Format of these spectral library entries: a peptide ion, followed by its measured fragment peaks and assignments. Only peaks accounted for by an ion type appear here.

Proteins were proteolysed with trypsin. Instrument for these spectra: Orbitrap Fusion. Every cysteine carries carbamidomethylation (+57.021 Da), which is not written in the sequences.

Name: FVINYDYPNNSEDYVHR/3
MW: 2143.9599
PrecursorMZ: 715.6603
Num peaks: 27
120.081 89 F immonium
136.075 35 Y immonium
175.119 36 y1+
185.164 27 internal VI-CO
212.103 15 internal PN
213.159 10 internal VI
219.149 100 a2+
228.134 23 internal IN
247.144 75 b2+
250.118 20 internal NY-CO
278.113 20 internal NY
312.177 34 y2+
393.140 30 internal NYD
411.245 12 y3+
506.222 10 internal INYD
574.309 25 y4+
615.777 45 y10++
689.336 19 y5+
697.308 15 y11++
697.811 26 y11++ M+1
746.311 13 y12-NH3++
818.382 12 y6+
905.415 32 y7+
1019.450 27 y8+
1133.504 16 y9+
1213.525 21 y10-NH3+
1230.550 75 y10+
Conf.: 99%